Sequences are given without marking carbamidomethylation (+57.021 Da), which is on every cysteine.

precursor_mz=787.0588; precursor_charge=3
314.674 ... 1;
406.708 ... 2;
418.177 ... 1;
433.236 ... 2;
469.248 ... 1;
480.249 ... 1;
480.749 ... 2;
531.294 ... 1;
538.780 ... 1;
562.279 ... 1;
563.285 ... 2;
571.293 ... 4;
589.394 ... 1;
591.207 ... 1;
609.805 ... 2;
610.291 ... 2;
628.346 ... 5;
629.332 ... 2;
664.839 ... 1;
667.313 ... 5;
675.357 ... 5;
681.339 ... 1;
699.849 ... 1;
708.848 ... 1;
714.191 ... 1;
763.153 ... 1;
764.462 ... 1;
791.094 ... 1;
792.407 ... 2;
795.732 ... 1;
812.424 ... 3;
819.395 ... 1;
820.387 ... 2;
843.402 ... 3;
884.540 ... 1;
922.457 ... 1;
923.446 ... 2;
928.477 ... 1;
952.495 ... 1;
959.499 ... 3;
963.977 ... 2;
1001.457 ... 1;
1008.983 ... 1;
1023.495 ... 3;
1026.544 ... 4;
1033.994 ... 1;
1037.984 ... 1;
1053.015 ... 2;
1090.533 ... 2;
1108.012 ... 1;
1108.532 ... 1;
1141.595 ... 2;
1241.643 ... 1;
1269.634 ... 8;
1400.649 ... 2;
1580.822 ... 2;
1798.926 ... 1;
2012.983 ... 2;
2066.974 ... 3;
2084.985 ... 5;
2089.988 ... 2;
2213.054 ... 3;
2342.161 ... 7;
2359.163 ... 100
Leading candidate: IRPHIFFDDQMFHIESAQK [99%]
PTMs: none
Molecular formula: C108H159N29O29S
Theoretical neutral mass: 2358.1579 Da
Precursor mass error: -1.4 ppm
Bond coverage: 12 of 18
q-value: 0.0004
Stretches of unproven order: I1-R2, P3-F6, F7-D8, S16-A17
Peak labels:
433.236,y4
480.249,y8(2+)
562.279,y5
571.293,b9(2+)
609.805,y10(2+)
667.313,y11(2+)
675.357,y6
764.462,b6
812.424,y7
959.499,y8
963.977,b15(2+)
1026.544,b8
1033.994,b17-18(2+)
1090.533,y9
1141.595,b9
1241.643,a10
1269.634,b10
2066.974,b17-18
2084.985,b17
2089.988,y17
2213.054,b18
2359.163,p

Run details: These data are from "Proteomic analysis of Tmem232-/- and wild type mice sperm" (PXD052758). Sample origin: Mus musculus. Protein digestion was performed with trypsin. The mass spectrometer was timsTOF Pro. The peak lists were processed by MaxQuant, which moves fragments of known charge to their 1+ m/z.